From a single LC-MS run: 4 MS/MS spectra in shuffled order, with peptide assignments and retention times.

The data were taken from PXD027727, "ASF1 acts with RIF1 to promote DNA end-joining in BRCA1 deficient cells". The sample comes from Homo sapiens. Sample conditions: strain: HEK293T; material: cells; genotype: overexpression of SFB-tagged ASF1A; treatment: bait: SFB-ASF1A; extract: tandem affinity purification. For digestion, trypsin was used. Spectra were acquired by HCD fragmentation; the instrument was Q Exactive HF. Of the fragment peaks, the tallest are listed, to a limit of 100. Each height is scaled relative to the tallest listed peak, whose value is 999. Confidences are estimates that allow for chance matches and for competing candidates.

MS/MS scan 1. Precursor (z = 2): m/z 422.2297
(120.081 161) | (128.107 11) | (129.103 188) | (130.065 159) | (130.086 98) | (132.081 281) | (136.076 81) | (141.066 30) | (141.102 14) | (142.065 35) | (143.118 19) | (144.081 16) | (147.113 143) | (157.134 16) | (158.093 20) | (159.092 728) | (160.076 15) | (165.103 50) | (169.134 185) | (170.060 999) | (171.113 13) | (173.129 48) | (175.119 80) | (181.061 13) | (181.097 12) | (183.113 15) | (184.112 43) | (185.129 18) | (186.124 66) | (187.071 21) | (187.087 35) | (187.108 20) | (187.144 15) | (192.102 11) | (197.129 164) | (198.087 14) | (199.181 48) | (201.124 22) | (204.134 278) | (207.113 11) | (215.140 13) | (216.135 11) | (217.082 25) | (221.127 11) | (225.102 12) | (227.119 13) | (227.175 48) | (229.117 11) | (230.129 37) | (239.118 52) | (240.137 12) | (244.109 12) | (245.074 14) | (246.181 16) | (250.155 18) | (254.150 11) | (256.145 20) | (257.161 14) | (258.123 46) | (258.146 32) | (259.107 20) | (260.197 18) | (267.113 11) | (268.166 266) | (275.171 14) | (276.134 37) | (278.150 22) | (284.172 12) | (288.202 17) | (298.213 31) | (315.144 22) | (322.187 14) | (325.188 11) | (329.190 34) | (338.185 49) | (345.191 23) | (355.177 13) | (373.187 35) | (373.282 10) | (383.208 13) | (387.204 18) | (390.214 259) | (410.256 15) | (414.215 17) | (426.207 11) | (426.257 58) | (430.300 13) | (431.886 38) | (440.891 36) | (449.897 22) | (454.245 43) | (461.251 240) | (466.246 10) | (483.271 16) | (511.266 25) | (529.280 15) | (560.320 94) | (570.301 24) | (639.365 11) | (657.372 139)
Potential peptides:
1. WPVAWGK: confident
Peak assignments:
129.103 → y1-H2O+
130.086 → y1-NH3+
147.113 → y1+
159.092 → immonium W
186.124 → y2-H2O+
187.108 → y2-NH3+
204.134 → y2+
256.145 → a2+
268.166 → internal-PVA
315.144 → internal-AWG
329.190 → y6++
373.187 → y3-NH3+
383.208 → b3+
390.214 → y3+
414.215 → internal-VAWG
454.245 → b4+
461.251 → y4+
511.266 → internal-PVAWG
560.320 → y5+
657.372 → y6+
Eluted at 46.1 min

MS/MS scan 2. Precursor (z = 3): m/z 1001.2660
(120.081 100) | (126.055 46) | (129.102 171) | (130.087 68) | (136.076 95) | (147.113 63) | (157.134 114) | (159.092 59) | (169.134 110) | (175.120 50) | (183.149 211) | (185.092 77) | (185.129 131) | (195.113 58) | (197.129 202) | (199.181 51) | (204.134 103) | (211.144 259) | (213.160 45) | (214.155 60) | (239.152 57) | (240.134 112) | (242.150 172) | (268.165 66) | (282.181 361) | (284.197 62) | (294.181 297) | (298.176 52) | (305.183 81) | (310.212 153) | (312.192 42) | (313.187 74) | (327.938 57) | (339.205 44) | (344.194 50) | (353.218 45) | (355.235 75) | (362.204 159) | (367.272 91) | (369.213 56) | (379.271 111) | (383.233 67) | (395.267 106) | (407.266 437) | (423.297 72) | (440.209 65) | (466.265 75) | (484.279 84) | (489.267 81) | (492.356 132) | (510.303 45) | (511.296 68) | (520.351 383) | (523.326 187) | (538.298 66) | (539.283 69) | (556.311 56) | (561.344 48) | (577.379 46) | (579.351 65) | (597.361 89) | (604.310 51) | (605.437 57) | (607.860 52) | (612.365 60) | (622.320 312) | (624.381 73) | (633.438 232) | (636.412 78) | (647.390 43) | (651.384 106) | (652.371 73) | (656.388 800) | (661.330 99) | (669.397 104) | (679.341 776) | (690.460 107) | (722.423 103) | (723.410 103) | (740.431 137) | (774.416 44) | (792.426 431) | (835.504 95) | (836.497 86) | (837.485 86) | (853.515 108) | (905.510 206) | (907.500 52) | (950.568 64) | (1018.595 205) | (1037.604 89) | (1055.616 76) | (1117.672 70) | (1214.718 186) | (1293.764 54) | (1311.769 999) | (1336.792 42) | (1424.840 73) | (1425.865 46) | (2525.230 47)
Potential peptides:
1. QKEAVLAITTPLAIQLPPVLIIGPYGTGK: confident
Peak assignments:
129.102 → y1-H2O+
130.087 → y1-NH3+
136.076 → immonium Y
147.113 → y1+
157.134 → internal-LA-CO
169.134 → internal-PV-CO
183.149 → internal-PL-CO
185.092 → b3-NH3++
185.129 → internal-LA
195.113 → internal-PP
197.129 → internal-PV
204.134 → y2+
211.144 → internal-PL
213.160 → internal-VL
214.155 → internal-IQ-CO
239.152 → b2-H2O+
240.134 → b2-NH3+
242.150 → internal-IQ
268.165 → internal-IGP
282.181 → internal-PLA
284.197 → internal-AVL
294.181 → internal-PPV
305.183 → y3+
310.212 → internal-PVL
312.192 → internal-TPL
313.187 → internal-AIQ
339.205 → internal-QLP
344.194 → y4-H2O+
355.235 → internal-IQL
362.204 → y4+
395.267 → internal-PLAI
407.266 → internal-LPPV
423.297 → internal-PVLI
520.351 → internal-PPVLI
523.326 → internal-PLAIQ
538.298 → b5-H2O+
539.283 → b5-NH3+
556.311 → b5+
604.310 → y6-H2O+
607.860 → y12++
622.320 → y6+
633.438 → internal-PPVLII
636.412 → internal-PLAIQL
651.384 → b6-H2O+
652.371 → b6-NH3+
656.388 → y13++
661.330 → y7-H2O+
669.397 → b6+
679.341 → y7+
722.423 → b7-H2O+
723.410 → b7-NH3+
740.431 → b7+
774.416 → y8-H2O+
792.426 → y8+
835.504 → b8-H2O+
836.497 → b8-NH3+
853.515 → b8+
905.510 → y9+
1018.595 → y10+
1037.604 → b10-H2O+
1055.616 → b10+
1117.672 → y11+
1214.718 → y12+
1293.764 → y13-H2O+
1311.769 → y13+
1336.792 → b13+
Eluted at 73.9 min

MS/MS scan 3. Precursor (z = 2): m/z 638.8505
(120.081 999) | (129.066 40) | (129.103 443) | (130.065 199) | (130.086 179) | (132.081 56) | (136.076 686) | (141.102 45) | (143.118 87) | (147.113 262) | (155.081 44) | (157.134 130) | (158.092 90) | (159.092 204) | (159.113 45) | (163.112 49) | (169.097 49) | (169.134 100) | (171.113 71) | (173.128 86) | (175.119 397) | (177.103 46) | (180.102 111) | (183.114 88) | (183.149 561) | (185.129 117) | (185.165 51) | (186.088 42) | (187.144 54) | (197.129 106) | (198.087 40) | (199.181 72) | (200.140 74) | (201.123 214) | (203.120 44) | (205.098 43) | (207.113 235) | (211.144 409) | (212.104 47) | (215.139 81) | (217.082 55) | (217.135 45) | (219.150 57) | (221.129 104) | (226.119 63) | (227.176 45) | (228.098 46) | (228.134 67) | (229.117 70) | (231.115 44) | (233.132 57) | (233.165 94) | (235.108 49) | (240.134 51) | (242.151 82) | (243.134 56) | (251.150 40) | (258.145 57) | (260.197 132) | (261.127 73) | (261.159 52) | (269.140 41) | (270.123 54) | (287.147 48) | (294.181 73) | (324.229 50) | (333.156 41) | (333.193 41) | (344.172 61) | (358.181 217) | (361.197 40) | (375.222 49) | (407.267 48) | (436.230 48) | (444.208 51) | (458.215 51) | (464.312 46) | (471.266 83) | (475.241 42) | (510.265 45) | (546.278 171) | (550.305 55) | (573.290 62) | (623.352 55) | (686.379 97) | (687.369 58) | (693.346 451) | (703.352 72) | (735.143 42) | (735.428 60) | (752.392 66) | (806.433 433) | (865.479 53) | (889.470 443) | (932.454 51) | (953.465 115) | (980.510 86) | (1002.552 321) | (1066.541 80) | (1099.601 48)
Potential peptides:
1. LPLM(ox)IFANWR: confident
Peak assignments:
120.081 → immonium F
158.092 → y1-NH3+
159.092 → immonium W
175.119 → y1+
183.149 → a2+
211.144 → b2+
324.229 → b3+
333.156 → internal-FAN
344.172 → y2-NH3+
358.181 → internal-PLM(ox)
361.197 → y2+
407.267 → b4-CH4SO+
458.215 → y3-NH3+
471.266 → b4+
475.241 → y3+
546.278 → y4+
693.346 → y5+
806.433 → y6+
889.470 → y7-CH4SO+
953.465 → y7+
1002.552 → y8-CH4SO+
1066.541 → y8+
1099.601 → y9-CH4SO+
Eluted at 63.0 min

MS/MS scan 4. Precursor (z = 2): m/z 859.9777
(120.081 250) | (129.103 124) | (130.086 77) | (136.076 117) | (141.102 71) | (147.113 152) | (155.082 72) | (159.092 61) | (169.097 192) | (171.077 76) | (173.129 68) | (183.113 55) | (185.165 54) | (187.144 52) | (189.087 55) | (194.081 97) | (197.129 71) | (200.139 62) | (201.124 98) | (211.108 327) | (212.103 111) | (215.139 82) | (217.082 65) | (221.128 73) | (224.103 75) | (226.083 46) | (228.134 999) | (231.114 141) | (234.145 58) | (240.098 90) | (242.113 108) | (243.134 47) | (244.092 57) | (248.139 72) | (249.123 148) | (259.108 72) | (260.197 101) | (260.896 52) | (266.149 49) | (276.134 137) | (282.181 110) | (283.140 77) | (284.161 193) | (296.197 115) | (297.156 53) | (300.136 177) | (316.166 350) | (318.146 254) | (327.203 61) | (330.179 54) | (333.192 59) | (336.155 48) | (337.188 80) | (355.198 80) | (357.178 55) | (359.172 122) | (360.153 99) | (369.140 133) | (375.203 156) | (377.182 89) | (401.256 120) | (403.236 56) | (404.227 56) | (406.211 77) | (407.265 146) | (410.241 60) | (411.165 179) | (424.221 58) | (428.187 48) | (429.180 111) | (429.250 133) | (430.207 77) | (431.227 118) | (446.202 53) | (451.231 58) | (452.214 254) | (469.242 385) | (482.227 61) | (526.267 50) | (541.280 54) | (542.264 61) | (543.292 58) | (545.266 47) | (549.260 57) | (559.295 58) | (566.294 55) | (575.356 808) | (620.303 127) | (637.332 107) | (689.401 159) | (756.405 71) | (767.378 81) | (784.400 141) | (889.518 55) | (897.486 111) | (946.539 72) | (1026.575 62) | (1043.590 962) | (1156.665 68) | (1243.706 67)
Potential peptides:
1. VQFTSLPGSLNPAFLK: confident
Peak assignments:
120.081 → immonium F
129.103 → y1-H2O+
130.086 → y1-NH3+
147.113 → y1+
200.139 → a2+
211.108 → b2-NH3+
224.103 → internal-PGS-H2O
228.134 → b2+
242.113 → internal-PGS
260.197 → y2+
283.140 → internal-NPA
316.166 → internal-PAF
318.146 → internal-FTS-H2O
336.155 → internal-FTS
355.198 → internal-SLPG
359.172 → internal-QFT-H2O
375.203 → b3+
377.182 → internal-QFT
407.265 → y3+
429.250 → internal-PAFL
430.207 → internal-NPAF
469.242 → internal-PGSLN
566.294 → internal-PGSLNP
575.356 → y5+
689.401 → y6+
889.518 → y8+
946.539 → y9+
1043.590 → y10+
1156.665 → y11+
1243.706 → y12+
Eluted at 59.9 min